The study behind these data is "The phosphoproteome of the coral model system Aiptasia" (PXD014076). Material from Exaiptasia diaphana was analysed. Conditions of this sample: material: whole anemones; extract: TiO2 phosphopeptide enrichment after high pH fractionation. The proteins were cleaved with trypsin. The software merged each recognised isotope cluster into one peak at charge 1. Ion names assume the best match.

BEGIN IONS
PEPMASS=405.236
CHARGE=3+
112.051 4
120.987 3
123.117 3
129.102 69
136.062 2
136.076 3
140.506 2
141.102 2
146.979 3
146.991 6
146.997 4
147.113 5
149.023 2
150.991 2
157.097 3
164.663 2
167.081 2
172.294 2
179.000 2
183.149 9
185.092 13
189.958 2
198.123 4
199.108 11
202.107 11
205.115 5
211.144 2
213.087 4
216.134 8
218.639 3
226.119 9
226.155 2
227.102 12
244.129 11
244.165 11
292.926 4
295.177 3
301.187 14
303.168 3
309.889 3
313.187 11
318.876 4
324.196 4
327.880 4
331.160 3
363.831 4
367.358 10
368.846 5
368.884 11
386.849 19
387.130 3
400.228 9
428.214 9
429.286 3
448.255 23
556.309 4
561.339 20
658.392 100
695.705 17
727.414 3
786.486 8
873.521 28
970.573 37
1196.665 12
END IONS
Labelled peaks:
ion	m/z
y(1)+ +K	147.11
y(2)+ +P	244.17
y(3)+ +G	301.19
y(4)+ +F	448.26
y(5)+ +L	561.34
y(6)+ +P	658.39
y(7)+ +K	786.49
y(8)+ +S	873.52
y(9)+++ +P	324.20
b(2)+ +KD	244.13
b(4)+ +PS	428.21
b(5)+ +K	556.31
y(1)-H2O+	129.10
y(2)-H2O+	226.16
b(2)-H2O+	226.12
b(2)-NH3+	227.10
a(2)+	216.13
a(3)+	313.19
int PS-CO	157.10
int PS-H2O	167.08
int PL-CO	183.15
int PS	185.09
int PL	211.14
int DP	213.09
Best hit: KDPSKPLFGPK, confident, 99%
Elemental formula: C57H92N14O15
Share of listed intensity explained: 62%
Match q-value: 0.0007
Precursor neutral mass: 1212.686 Da
Order not shown by the fragments: K1-D2